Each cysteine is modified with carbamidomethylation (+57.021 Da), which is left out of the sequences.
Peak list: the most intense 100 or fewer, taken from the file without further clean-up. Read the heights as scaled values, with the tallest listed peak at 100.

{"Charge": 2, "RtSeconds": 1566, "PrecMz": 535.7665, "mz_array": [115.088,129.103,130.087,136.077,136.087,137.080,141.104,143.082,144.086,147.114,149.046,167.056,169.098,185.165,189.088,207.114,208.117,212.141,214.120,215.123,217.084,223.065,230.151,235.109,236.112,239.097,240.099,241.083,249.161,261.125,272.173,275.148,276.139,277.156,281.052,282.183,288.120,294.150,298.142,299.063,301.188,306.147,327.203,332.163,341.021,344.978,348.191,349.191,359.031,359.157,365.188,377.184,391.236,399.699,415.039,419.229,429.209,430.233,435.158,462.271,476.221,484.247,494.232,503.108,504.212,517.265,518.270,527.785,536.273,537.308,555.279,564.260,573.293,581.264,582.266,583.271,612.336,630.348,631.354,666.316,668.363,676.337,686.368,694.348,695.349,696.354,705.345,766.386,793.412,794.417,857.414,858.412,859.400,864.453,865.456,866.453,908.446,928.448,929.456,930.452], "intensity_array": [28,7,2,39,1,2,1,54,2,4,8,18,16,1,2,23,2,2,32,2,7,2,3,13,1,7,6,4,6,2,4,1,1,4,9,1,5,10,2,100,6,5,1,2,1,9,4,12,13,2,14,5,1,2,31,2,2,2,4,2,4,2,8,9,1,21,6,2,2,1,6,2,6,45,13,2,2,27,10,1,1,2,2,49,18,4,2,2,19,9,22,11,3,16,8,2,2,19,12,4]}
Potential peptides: {"AAAYLSEAM(ox)K": 0.99}
Molecular formula: C46H75N11O16S
Mass error: +6.6 ppm
Explained intensity: 68%
From protein: Nuclear receptor-binding factor 2 (NRBF2, Q96F24)
Observed mass: 1069.518 Da
Peaks accounted for: 147.114 -> y1+ +K, 294.150 -> y2+ +M(ox), 365.188 -> y3+ +A, 494.232 -> y4+ +E, 581.264 -> y5+ +S, 694.348 -> y6+ +L, 857.414 -> y7+ +Y, 429.209 -> y7++, 928.448 -> y8+ +A, 143.082 -> b2+ +AA, 214.120 -> b3+ +A, 377.184 -> b4+ +Y, 129.103 -> y1-H2O+, 130.087 -> y1-NH3+, 230.151 -> y2-CH4SO+, 276.139 -> y2-H2O+, 301.188 -> y3-CH4SO+, 430.233 -> y4-CH4SO+, 476.221 -> y4-H2O+, 517.265 -> y5-CH4SO+, 630.348 -> y6-CH4SO+, 676.337 -> y6-H2O+, 793.412 -> y7-CH4SO+, 864.453 -> y8-CH4SO+, 115.088 -> a2+, 349.191 -> a4+, 189.088 -> internal SE-CO, 207.114 -> internal AY-CO, 217.084 -> internal SE, 235.109 -> internal AY, 249.161 -> internal YL-CO, 277.156 -> internal YL, 288.120 -> internal SEA, 306.147 -> internal AAY, 419.229 -> internal AAYL, 435.158 -> internal SEAM(ox), 136.077 -> immonium Y, 137.080 -> immonium Y M+1, 144.086 -> b2+ M+1, 208.117 -> internal AY-CO M+1, 215.123 -> b3+ M+1, 236.112 -> internal AY M+1, 518.270 -> y5-CH4SO+ M+1, 582.266 -> y5+ M+1, 583.271 -> y5+ M+2, 631.354 -> y6-CH4SO+ M+1, 695.349 -> y6+ M+1, 696.354 -> y6+ M+2, 794.417 -> y7-CH4SO+ M+1, 858.412 -> y7+ M+1, 865.456 -> y8-CH4SO+ M+1, 866.453 -> y8-CH4SO+ M+2, 929.456 -> y8+ M+1, 930.452 -> y8+ M+2

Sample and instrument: Organism(s): Homo sapiens. Proteolysis: trypsin. Precursors were fragmented using HCD.